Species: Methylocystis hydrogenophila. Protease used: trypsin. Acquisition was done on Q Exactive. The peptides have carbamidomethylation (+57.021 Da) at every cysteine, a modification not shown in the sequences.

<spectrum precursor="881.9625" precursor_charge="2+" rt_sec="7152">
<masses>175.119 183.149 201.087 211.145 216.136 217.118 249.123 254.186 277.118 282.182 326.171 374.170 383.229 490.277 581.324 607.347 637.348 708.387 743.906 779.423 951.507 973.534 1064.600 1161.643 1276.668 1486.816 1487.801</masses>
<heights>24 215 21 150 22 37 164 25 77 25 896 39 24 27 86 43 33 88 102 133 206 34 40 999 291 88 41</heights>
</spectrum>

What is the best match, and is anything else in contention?
1) EFPLDPLATAAFMLAR	confident, 99%

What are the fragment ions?
  175.119 y1
  183.149 PL-CO internal
  211.145 PL internal
  249.123 a2
  277.118 b2
  282.182 PLA internal
  326.171 PLD internal
  374.170 b3
  383.229 PLAT internal
  490.277 y4
  581.324 y11^2+
  607.347 PLDPLA internal
  637.348 y5
  708.387 y6
  743.906 y14^2+
  779.423 y7
  951.507 y9
  1064.600 y10
  1161.643 y11
  1276.668 y12
  1486.816 y14

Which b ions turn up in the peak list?
b2 and b3.

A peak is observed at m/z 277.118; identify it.
Assignment for m/z 277.118: b2, i.e. the first 2 residues (EF), charge 1+.